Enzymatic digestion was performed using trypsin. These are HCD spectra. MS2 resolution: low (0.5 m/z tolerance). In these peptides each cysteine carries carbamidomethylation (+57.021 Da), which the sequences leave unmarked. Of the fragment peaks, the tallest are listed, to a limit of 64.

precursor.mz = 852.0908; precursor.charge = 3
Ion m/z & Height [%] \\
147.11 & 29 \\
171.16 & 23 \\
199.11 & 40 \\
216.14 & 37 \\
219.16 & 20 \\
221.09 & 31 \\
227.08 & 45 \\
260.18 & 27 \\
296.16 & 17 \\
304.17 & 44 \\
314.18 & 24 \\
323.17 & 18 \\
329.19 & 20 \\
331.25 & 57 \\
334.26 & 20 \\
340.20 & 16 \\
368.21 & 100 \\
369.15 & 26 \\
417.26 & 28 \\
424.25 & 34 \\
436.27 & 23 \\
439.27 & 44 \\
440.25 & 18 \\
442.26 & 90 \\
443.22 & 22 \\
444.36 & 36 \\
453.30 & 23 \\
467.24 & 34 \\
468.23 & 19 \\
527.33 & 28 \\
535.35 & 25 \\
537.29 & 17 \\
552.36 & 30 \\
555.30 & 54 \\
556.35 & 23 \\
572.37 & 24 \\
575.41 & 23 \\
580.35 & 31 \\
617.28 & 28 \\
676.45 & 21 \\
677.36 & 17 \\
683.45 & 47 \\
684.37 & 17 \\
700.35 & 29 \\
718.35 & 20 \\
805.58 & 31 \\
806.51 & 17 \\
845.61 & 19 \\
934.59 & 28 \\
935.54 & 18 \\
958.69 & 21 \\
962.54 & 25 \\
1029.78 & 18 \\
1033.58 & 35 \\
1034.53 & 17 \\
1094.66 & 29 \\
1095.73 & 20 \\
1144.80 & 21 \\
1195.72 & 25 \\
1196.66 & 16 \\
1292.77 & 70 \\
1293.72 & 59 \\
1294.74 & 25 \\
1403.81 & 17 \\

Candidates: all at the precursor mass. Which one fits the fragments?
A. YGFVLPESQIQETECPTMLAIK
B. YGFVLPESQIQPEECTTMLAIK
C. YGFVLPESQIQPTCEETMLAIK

C, sequence YGFVLPESQIQPTCEETMLAIK.

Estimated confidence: 99%
Assignments: 147.11: y1; 221.09: b2; 260.18: y2; 314.18: y3-17; 331.25: y3; 340.20: a3; 368.21: b3; 369.15: b3 iso1; 439.27: a4; 444.36: y4; 467.24: b4; 552.36: a5; 575.41: y5; 580.35: b5; 676.45: y6; 805.58: y7; 934.59: y8; 935.54: y8 iso1; 1195.72: y10 or b21-18^2; 1292.77: y11; 1293.72: y11 iso1